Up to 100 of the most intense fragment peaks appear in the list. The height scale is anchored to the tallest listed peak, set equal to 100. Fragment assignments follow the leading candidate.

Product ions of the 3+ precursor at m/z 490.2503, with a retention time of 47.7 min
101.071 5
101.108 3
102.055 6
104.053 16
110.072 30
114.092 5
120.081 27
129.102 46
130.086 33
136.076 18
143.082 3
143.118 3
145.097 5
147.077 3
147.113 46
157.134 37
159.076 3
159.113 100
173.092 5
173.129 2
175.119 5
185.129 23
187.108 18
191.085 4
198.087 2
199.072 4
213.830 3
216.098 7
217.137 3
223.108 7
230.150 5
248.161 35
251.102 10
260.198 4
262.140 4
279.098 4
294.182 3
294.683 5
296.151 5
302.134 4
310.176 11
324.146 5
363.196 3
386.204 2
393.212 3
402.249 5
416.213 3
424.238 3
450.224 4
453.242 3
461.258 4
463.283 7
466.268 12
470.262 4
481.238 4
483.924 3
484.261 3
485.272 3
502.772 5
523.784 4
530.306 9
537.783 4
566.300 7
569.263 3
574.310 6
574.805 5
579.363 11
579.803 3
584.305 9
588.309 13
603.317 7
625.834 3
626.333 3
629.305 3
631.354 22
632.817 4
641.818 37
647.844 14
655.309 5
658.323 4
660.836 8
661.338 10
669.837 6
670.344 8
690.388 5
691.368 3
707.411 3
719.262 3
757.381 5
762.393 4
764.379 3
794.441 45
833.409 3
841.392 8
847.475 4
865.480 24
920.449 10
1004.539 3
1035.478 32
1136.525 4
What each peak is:
101.108	immonium K
102.055	immonium E
129.102	y1-H2O
130.086	y1-NH3
136.076	immonium Y
147.113	y1
159.113	a2
173.092	y3-H2O 2+
187.108	b2
230.150	y2-H2O
248.161	y2
302.134	b3
450.224	y4
453.242	y8 2+
502.772	y9 2+
584.305	y10 2+
632.817	y11-H2O 2+
641.818	y11 2+
920.449	b8
1004.539	y9
First choice: SVDYVERAVSDTK
Match confidence: near certain
PTMs: none; Monoisotopic mass: 1467.7205 Da; Error: +5.8 ppm; Matched intensity: 39%; Cleavages seen: 8 of 12; Protein match: Syntaxin-1B (Stx1b, P61264); Organism: Mus musculus; Precursor neutral mass: 1467.729 Da; Specificity: one end was not made by the enzyme

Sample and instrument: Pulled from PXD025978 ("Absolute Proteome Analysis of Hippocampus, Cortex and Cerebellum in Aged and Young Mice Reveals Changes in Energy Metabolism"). Species of origin: Mus musculus. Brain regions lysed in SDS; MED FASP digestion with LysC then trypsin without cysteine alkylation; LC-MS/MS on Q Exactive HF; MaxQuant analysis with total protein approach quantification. Recorded for this sample: strain: C57BL/10J; extract: SDS lysate, MED FASP LysC and trypsin digest. The proteins were cleaved with trypsin. Spectra from Q Exactive HF, fragmentation method HCD.